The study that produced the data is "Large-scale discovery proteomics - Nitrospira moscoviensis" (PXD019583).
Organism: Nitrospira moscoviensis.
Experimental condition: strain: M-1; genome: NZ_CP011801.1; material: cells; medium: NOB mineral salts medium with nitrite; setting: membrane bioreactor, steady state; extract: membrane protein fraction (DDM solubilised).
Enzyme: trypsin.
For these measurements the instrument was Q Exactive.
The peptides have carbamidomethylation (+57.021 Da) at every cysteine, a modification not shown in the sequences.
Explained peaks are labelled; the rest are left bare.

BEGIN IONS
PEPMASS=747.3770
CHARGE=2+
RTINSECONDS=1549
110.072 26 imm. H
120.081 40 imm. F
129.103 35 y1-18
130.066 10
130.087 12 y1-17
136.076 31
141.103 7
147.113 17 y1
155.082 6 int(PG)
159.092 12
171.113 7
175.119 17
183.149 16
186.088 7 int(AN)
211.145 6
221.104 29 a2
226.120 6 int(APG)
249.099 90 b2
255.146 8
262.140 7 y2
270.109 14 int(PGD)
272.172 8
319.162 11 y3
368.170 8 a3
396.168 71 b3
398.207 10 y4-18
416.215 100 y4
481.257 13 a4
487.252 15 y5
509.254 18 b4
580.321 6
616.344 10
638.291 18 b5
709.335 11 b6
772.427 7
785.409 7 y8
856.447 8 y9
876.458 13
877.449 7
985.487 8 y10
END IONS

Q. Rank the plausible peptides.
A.
- (pyro)-QHFLEAANLAPGDK 99%

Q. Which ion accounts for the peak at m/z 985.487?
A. m/z 985.487, ion y10, the last 10 residues (EAANLAPGDK), charge 1+.

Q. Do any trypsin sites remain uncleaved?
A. Count: 0.

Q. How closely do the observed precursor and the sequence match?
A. Compared with the calculated m/z (747.3728), the error amounts to +5.6 ppm.